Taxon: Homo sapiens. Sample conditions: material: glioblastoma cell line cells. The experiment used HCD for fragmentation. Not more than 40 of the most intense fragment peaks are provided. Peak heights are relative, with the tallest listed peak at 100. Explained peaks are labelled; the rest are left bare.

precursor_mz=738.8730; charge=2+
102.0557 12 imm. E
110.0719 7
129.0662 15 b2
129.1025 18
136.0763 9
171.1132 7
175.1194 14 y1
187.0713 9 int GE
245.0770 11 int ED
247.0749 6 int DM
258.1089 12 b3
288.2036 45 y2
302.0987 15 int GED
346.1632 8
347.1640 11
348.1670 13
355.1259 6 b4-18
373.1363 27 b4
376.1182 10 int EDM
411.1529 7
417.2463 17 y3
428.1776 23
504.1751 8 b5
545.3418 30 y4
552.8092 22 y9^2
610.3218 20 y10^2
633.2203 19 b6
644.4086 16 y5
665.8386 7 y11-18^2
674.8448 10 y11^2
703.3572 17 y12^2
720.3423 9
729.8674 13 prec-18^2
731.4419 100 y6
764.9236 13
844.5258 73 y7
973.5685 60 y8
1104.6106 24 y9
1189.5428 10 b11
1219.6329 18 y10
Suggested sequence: AGEDMEISVKELR
Assignment confidence: 99%
Elemental formula: C61H105N17O23S | Theoretical neutral mass: 1475.7290 Da | Error: +1.7 ppm | Share of listed intensity explained: 84% | Bonds covered: 12 of 12 | Protein match: Calpain-1 catalytic subunit (CAPN1, P07384) | Neutral mass: 1475.731 Da